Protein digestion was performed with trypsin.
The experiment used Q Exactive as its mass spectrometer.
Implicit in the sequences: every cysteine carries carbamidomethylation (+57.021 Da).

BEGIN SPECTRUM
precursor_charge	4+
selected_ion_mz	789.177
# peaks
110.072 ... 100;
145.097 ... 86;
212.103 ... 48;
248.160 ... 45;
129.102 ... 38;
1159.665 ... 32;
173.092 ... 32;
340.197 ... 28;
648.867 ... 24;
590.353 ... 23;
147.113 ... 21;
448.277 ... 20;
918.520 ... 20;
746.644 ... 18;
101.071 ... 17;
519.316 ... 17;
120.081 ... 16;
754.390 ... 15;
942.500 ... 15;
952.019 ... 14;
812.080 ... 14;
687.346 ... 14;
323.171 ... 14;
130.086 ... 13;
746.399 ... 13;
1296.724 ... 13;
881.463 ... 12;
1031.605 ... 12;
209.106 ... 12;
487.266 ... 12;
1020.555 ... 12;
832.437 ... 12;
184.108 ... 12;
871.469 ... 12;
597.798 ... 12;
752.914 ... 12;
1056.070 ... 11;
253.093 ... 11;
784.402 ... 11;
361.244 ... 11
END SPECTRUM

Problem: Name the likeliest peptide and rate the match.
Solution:
- TAPNKFEALAAHDALVHAHGALNTLAASLTK, 0.99

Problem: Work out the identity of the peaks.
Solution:
110.072 Imm-H
145.097 a2+
212.103 int PN
248.160 y2+
129.102 y1-H2O+
1159.665 y12+
173.092 b2+
340.197 int PNK
648.867 y13++
590.353 y6+
147.113 y1+
448.277 y4+
918.520 y9+
519.316 y5+
120.081 Imm-F
952.019 y19++
687.346 int PNKFEA
130.086 y1-NH3+
1296.724 y13+
881.463 y26+++
1031.605 y10+
487.266 int PNKF
1020.555 y20++
832.437 y25+++
184.108 int PN-CO
752.914 y15++
1056.070 y21++
253.093 int HD
361.244 y3+

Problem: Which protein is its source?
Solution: fumarate hydratase (tca-14, Q7S3Z6), residues 326 to 356.